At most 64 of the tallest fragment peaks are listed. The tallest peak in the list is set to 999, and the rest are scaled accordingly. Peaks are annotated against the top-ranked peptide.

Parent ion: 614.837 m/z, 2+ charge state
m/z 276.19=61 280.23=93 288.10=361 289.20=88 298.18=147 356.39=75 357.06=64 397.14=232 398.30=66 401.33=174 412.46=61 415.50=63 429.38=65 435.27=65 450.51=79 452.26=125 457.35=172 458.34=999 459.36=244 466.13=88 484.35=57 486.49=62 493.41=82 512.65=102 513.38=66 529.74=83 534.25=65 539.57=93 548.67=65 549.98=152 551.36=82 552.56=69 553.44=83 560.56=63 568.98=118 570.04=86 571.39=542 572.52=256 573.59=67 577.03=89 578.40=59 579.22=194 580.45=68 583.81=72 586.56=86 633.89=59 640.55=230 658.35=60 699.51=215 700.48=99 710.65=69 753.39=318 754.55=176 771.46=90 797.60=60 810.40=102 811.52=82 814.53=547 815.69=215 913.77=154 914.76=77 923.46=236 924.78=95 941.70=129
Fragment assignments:
ion	m/z
y3	401.33
y4	458.34
y5	571.39
y6	699.51
y7	814.53
y8++	457.35
b5	658.35
b6	771.46
b2-H2O	298.18
b3-H2O	397.14
b6-H2O	753.39
b7-H2O	810.40
b8-H2O	923.46
a2 or y2	288.10
b3-H2O M+1	398.30
y4 M+1	459.36
y5 M+1	572.52
y6 M+1	700.48
b6-H2O M+1	754.55
y7 M+1	815.69
Sequence: EWVDQLGILR
Match confidence: 0.99
Mods: none
Monoisotopic mass: 1227.6612 Da
Explained intensity: 58%
Cleavages seen: 6 of 9
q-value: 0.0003
Source protein: Glycosyltransferase (CFC21_059599, A0A9R1GQH9)
Position in protein: 351-360
Order not fixed by the main ion series: E1-W2, I8-R10

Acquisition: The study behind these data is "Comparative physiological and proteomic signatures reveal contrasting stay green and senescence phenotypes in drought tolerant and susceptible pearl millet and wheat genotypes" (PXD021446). The study's record names Triticum aestivum and [Pennisetum] glaucum subsp. monodii. Conditions of this sample: extract: total protein, SDS-PAGE pre-fractionated, in-gel tryptic digest. The proteins underwent trypsin digestion. Instrument: LTQ Orbitrap Elite, CID. MS2 resolution: low (0.5 m/z tolerance).